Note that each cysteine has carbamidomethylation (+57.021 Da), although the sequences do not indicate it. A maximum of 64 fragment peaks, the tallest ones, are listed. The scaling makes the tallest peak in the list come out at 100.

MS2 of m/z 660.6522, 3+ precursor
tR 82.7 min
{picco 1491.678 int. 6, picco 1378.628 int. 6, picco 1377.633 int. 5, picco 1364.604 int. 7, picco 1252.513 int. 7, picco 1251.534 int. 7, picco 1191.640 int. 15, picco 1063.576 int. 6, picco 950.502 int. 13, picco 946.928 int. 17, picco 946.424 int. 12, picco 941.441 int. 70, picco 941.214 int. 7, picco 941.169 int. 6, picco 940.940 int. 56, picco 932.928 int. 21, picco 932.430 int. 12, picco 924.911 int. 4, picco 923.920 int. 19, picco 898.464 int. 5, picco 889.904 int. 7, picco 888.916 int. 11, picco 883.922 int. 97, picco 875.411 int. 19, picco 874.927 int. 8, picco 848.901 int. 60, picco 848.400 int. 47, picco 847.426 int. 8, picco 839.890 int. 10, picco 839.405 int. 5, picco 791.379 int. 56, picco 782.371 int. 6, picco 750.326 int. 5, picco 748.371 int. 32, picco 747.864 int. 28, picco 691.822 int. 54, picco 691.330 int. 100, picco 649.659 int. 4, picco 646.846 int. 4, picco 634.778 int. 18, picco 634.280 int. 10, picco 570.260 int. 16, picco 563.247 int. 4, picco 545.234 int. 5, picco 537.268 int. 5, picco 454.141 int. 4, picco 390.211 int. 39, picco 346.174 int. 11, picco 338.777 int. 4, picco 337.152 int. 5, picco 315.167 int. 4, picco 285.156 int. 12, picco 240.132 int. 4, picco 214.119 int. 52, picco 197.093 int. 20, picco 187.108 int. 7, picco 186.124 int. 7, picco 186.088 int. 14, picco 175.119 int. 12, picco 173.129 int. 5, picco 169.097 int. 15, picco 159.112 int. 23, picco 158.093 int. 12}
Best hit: VNANSIIESFRDEDSQR
Confidence in the match: secure, 99%
Could also be: n/a
Modifications: none; Monoisotopic mass: 1978.9344 Da; Precursor error: +0.2 ppm; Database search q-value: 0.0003; Protein match: Tryptophan 2,3-dioxygenase (RvY_10182-1, A0A1D1VE13); Location: 173-189; Taxon: Ramazzottius varieornatus; Observed mass: 1978.935 Da; Residues the ladder does not order: S9-D12, E13-D14, S15-Q16
Matched peaks: 175.119 [y1], 390.211 [y3], 634.280 [y5], 570.260 [y9^2], 634.778 [y10^2], 691.330 [y11^2], 747.864 [y12^2], 791.379 [y13^2], 848.400 [y14^2], 883.922 [y15^2], 940.940 [y16^2], 214.119 [b2], 285.156 [b3], 158.093 [y1-NH3], 1251.534 [y10-NH3], 1364.604 [y11-NH3], 782.371 [y13-H2O^2], 839.890 [y14-NH3^2], 875.411 [y15-NH3^2], 932.430 [y16-NH3^2], 197.093 [b2-NH3], 186.124 [a2], 186.088 [int. NA], 315.167 [int. NSI], 748.371 [y12^2 M+1], 848.901 [y14^2 M+1], 932.928 [y16-NH3^2 M+1], 941.441 [y16^2 M+1]
Looks chimeric with: SVTTVHPDILAGVPGQFDK (3+), giving 187.108 [b2], 537.268 [y4], 950.502 [b9], 1063.576 [b10], 1191.640 [b12]

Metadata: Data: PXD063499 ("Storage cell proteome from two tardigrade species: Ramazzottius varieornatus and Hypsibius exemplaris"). The study covers Ramazzottius varieornatus and Hypsibius exemplaris. Two tardigrade species with different desiccation tolerance were compared by proteomics of their isolated storage cells, aiming to identify protein differences that could explain the tolerance disparity. Storage cells were isolated from starved adult animals of each species. The sample: material: storage cells; treatment: starved 48 h. Digestion enzyme: trypsin. These are HCD spectra acquired on Orbitrap Exploris 480.